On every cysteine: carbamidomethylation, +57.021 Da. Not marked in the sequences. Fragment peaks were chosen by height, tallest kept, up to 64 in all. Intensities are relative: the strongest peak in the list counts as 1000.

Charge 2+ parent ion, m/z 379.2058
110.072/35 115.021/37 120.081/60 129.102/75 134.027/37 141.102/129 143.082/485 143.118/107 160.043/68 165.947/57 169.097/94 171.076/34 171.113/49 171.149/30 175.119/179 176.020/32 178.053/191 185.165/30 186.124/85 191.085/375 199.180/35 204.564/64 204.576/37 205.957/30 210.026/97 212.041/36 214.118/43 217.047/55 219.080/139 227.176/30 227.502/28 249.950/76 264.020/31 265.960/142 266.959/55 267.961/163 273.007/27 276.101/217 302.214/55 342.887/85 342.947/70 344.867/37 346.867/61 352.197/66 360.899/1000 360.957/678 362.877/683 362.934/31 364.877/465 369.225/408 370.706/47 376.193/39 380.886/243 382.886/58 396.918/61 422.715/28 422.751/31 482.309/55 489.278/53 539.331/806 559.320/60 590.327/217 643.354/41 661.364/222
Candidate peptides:
1) SMGLPPR	good, 85%
PTMs: none | Molecular formula: C32H56N10O9S | Calculated mass: 756.3952 Da | Error: +2.4 ppm | Share of listed intensity explained: 25% | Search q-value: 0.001 | Source protein: Activity-dependent neuroprotector homeobox protein (ADNP, Q9H2P0) | Stretches of unproven order: S1-M2
Peak assignments: y5 = 539.33; y3 = 369.23; a2 = 191.09; b3 = 276.10; y1 = 175.12; b2 = 219.08; y3-NH3 = 352.20; y4 = 482.31

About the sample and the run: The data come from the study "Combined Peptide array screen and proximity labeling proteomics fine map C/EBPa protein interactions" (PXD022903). Sample from Homo sapiens. Recorded for this sample: strain: NB4; material: cells; extract: neutravidin pulldown of biotinylated proteins; method: BioID, label-free DDA, Q Exactive HF-X. The digestion used trypsin. Note that fragmentation was by HCD.